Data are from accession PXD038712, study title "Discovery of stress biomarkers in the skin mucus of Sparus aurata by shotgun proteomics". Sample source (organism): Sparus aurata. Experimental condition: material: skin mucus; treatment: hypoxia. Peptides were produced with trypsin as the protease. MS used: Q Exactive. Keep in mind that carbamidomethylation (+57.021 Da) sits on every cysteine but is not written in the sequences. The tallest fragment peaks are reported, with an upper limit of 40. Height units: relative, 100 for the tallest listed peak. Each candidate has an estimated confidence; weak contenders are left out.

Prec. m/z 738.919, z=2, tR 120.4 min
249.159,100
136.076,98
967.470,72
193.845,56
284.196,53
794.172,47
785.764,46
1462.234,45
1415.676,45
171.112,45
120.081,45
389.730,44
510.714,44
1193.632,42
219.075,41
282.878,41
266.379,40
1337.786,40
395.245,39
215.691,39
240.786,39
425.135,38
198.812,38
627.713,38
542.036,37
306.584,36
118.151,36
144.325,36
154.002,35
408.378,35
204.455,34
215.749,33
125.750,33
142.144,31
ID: VALLITNIEFTDK
How sure: 90%
Mods: none
Formula: C68H113N15O21
Explained intensity: 17%
Backbone bonds with an ion: 3 of 12
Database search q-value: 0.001
Protein: Caspase a (LOC115594230, A0A671UXN2)
Precursor neutral mass: 1475.823 Da
Residues the ladder does not order: V1-A2, T6-K13
Labelled peaks: {"y8": 967.470, "b3": 284.196, "b2": 171.112, "immonium F": 120.081, "y10": 1193.632}